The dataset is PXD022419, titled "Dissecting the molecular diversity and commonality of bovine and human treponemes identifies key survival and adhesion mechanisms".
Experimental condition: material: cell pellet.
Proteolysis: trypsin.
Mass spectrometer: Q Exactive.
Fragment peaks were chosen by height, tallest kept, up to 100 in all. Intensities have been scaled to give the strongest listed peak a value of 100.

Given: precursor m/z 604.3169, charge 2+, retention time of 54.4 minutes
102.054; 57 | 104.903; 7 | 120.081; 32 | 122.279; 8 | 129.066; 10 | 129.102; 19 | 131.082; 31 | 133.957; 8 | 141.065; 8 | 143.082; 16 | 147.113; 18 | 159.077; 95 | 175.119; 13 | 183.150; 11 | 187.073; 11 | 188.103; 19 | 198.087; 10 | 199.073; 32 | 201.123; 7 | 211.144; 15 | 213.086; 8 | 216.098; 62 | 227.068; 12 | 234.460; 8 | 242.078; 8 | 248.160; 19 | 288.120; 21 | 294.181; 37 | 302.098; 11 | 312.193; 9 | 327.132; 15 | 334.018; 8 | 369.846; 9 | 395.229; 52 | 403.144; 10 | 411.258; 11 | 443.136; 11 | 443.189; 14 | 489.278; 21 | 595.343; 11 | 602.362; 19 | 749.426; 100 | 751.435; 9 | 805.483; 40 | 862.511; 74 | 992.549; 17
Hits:
  TGEDPLTVFTK | 99%
Chemical formula: C54H86N12O19; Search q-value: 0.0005; Neutral mass: 1206.619 Da
Peak identities: imm E 102.054; imm F 120.081; y1-H2O 129.102; a2 131.082; b2-H2O 141.065; y1 147.113; b2 159.077; y2 248.160; b3 288.120; int. PLT-H2O 294.181; int. GED 302.098; int. PLT 312.193; y3 395.229; b4 403.144; int. PLTV 411.258; y5 595.343; y7 805.483